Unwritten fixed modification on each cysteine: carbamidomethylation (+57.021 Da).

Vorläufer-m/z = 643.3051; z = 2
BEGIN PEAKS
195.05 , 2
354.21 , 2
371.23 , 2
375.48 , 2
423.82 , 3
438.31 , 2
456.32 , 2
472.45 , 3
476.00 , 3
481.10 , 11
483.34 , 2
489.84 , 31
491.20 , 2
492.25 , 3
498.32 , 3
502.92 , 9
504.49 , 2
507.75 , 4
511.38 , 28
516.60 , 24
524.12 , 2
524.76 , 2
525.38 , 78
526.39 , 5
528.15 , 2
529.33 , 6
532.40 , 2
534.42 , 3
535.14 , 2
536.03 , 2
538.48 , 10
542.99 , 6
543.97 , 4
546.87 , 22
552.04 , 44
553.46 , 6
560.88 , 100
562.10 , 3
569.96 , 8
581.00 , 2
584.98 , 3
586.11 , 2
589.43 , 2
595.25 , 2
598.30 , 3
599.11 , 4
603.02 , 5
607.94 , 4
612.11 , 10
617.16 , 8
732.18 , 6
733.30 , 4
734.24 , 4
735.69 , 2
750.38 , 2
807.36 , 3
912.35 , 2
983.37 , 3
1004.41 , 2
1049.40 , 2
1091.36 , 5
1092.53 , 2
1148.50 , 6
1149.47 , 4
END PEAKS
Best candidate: HGSRNPTGGNAAF
How sure: 99%
Modified residues: none; Elemental formula: C53H80N20O18; Calculated mass: 1284.5959 Da; Bond coverage: 9 of 12; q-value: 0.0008; Taxon: Schizosaccharomyces pombe; Neutral mass: 1284.596 Da; Residues the ladder does not order: P6-G8, G9-N10
Explained peaks: 734.24 is y(8); 502.92 is y(10)++; 1091.36 is y(11); 1148.50 is y(12); 438.31 is b(4); 552.04 is b(5); 807.36 is b(8); 489.84 is b(10)++; 1049.40 is b(11); 525.38 is b(11)++; 560.88 is b(12)++; 732.18 is b(7)-H2O; 481.10 is b(10)-NH3++ or b(10)-H2O++; 516.60 is b(11)-NH3++ or b(11)-H2O++; 1092.53 is y(11) isotope; 1149.47 is y(12) isotope

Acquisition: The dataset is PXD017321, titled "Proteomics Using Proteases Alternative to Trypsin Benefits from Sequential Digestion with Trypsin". Source species: Schizosaccharomyces pombe OY26. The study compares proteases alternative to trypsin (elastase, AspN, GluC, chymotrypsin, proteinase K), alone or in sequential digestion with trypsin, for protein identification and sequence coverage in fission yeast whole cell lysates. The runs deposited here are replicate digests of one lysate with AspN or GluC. Sample details: strain: oy26; material: whole cell lysate; extract: in-gel digest with AspN. Proteolysis was carried out with Asp-N. Instrument = LTQ Orbitrap Elite; fragmentation = CID. The fragment scans are low resolution (about ±0.5 m/z).